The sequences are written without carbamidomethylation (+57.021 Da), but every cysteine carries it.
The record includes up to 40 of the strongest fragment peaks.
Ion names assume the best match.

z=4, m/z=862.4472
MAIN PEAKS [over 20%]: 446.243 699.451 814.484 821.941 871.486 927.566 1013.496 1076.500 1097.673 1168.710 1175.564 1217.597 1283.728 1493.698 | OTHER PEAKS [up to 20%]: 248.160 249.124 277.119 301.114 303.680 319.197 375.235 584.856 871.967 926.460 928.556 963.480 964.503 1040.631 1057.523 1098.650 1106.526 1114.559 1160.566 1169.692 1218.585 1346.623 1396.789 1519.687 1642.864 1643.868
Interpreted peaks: 301.114: internal-NGE, 375.235: y3, 584.856: y11^2+, 699.451: y6, 814.484: y7, 821.941: y15^2+, 871.486: y16^2+, 927.566: y8, 963.480: b10, 964.503: y17^2+, 1040.631: y9, 1097.673: y10, 1114.559: y20^2+, 1168.710: y11, 1175.564: b23^2+, 1283.728: y12, 1396.789: y13, 1519.687: b16, 1642.864: y15, 1643.868: y15 13C
First choice: LKNSSAGTGFNAANGEWVDMIDAGIIDPVKVTR, 90%
Mods: none
Calculated monoisotopic mass: 3445.7300 Da
Mass error: +8.6 ppm
Intensity explained: 59%
Cleavages seen: 14 of 32
Residues the ladder does not order: L1-F10, N11-A13, N14-E16, D19-M20, P28-K30, V31-R33

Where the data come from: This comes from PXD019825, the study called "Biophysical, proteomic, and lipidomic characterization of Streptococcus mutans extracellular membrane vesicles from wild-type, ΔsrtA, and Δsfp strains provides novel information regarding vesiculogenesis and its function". The material is from Streptococcus mutans serotype C. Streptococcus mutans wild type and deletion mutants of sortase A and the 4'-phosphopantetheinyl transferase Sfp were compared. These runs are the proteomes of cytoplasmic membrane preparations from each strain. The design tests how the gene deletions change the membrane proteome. Digest: trypsin. The data come from Q Exactive HF.